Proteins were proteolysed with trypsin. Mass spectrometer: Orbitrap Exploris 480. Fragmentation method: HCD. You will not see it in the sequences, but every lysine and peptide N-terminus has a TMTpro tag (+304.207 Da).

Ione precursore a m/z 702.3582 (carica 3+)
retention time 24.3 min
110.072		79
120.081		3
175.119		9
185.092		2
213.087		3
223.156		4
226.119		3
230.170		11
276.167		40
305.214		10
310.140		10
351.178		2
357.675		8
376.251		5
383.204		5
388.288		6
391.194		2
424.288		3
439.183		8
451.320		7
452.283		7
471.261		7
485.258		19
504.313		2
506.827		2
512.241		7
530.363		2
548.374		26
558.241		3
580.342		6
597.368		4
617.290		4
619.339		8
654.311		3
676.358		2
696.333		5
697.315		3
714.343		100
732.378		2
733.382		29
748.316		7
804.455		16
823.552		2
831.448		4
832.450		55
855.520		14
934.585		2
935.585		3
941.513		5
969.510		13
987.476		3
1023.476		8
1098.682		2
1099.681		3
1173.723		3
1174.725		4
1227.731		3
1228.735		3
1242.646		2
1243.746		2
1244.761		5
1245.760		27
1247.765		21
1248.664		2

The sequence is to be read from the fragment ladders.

Charge 3+ and m/z 702.3582 put the neutral mass of the precursor at 2104.053 Da.

y-ion ladder, read starting at the C-terminus, from H2O plus a proton (19.018):
y1 175.119: +156.101 = R
y2 276.167: +101.048 = T
y3 391.194: +115.027 = D
y5 617.290: +226.096 = possibly E + P (order not shown)
y6 714.343: +97.053 = P
y(n) 1023.476: +309.133 = an unassigned stretch
What is left from the last y ion to MH+: 1081.58 = an unassigned stretch

b series, N-terminal end first, starting from the mass of a proton (1.007):
b1 376.251: +375.244 = A with the terminal +304.21
b2 504.313: +128.062 = Q
b3 619.339: +115.026 = D
b4 676.358: +57.019 = G
b5 733.382: +57.024 = G
b6 832.450: +99.068 = V
b7 969.510: +137.060 = H

Given the precursor mass, the b ion at 969.510 and the y ion at 1023.476 break bonds that are 113.08 apart: L/I

The steps fix AQDGGVHL[309.133]P[226.096]DTR, where a mass stands for residues that they leave open. Read L as L or I.

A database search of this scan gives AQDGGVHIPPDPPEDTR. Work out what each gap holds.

Gap 309.133 -> PPD (309.132)
Gap 226.096 -> PE (226.095)
The whole peptide comes to 2104.051 Da, against 2104.053 measured.

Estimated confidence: very high
Annotation: y1 175.119, y2 276.167, y3 391.194, y5 617.290, y6 714.343, y6²⁺ 357.675, y9 1023.476, y9²⁺ 512.241, b1 376.251, b2 504.313, b3 619.339, b4 676.358, b5 733.382, b6 832.450, b7 969.510, b7²⁺ 485.258, y6-H2O 696.333, y6-NH3 697.315, a6 804.455, a7 941.513, PD-CO internal 185.092, PD internal 213.087, PPD internal 310.140, GGVH internal 351.178, DPPE internal 439.183, imm H 110.072, cleaved tag 305.214